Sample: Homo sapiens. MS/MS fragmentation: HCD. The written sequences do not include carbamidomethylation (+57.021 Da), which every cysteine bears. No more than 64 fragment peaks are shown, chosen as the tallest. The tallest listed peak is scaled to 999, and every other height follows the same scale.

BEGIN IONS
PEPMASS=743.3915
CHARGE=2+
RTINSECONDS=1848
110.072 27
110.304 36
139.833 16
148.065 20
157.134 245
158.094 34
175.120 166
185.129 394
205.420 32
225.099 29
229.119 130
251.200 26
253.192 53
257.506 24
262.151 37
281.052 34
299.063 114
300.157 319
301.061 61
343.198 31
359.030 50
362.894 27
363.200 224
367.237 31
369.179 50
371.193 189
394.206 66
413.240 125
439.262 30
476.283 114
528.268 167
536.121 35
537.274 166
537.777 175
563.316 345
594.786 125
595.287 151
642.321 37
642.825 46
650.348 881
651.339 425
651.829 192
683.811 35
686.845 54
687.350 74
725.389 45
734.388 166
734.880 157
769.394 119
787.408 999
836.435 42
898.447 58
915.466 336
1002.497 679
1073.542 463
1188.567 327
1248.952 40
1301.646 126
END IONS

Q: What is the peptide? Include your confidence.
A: LALDASQHSSLSTR
Est. probability: 0.99
Alternative assignments: none

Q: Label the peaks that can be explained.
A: {"175.120": "y1", "363.200": "y3", "476.283": "y4", "563.316": "y5", "650.348": "y6", "787.408": "y7", "394.206": "y7 2+", "915.466": "y8", "1002.497": "y9", "1073.542": "y10", "537.274": "y10 2+", "1188.567": "y11", "594.786": "y11 2+", "1301.646": "y12", "686.845": "y13 2+", "185.129": "b2", "413.240": "b4", "836.435": "b8", "158.094": "y1-NH3", "769.394": "y7-H2O", "898.447": "y8-NH3", "528.268": "y10-H2O 2+", "642.321": "y12-H2O 2+", "157.134": "a2", "734.388": "prec-H2O 2+", "734.880": "prec-NH3 2+", "225.099": "int(HS)", "229.119": "int(LD)", "300.157": "int(ALD)", "371.193": "int(ALDA)", "110.072": "imm H", "537.777": "y10 2+ isotope", "595.287": "y11 2+ isotope", "642.825": "y12-H2O 2+ isotope", "687.350": "y13 2+ isotope"}

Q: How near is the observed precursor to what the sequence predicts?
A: Against the calculated m/z of 743.3864, the error is +6.8 ppm.